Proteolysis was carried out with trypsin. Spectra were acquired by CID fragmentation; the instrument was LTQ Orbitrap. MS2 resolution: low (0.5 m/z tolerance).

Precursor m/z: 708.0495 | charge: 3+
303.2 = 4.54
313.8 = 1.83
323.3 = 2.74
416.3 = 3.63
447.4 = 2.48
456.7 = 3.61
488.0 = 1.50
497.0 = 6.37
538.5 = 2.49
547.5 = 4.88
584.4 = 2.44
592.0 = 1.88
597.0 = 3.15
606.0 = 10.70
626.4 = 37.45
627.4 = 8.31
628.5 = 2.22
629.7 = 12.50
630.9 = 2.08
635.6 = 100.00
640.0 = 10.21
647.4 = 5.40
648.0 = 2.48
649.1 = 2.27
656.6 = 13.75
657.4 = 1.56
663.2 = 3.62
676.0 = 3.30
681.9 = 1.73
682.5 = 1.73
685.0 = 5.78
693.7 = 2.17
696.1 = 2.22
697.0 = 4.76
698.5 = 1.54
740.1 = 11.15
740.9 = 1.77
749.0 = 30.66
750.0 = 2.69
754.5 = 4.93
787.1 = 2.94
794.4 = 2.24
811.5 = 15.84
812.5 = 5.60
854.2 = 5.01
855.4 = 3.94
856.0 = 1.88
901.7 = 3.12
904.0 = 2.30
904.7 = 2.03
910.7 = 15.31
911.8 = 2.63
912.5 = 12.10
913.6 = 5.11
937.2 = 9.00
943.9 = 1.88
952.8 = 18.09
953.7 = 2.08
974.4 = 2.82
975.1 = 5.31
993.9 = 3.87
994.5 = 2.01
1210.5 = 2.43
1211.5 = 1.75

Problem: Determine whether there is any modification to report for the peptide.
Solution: No modification to report.

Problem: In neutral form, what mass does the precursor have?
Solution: The calculation (m/z − 1.00728) × 3 returns 2121.127 Da.

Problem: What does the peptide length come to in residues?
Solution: Number of residues: 20.

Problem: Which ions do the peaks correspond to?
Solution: 303.2 [y2 +QR] | 416.3 [y3 +I] | 626.4 [y5 +PL] | 754.5 [y6 +Q] | 811.5 [y7 +G] | 912.5 [y8 +T] | 456.7 [y8 2+] | 904.0 [y17 2+] | 952.8 [y18 2+ +P] | 635.6 [y18 3+] | 606.0 [b12 2+] | 656.6 [b13 2+ +T] | 685.0 [b14 2+ +G] | 749.0 [b15 2+ +Q] | 854.2 [b17 2+ +PL] | 910.7 [b18 2+ +I] | 974.4 [b19 2+ +Q] | 994.5 [y9-NH3] | 647.4 [b13-H2O 2+] | 740.1 [b15-H2O 2+] | 629.7 [y18-H2O 3+ or y18-NH3 3+] | 627.4 [y5 isotope] | 812.5 [y7 isotope] | 913.6 [y8 isotope]

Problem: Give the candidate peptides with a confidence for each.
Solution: {"FAPPKSPGVDDVTGQPLIQR": 0.99}

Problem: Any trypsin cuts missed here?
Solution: 1: after K5.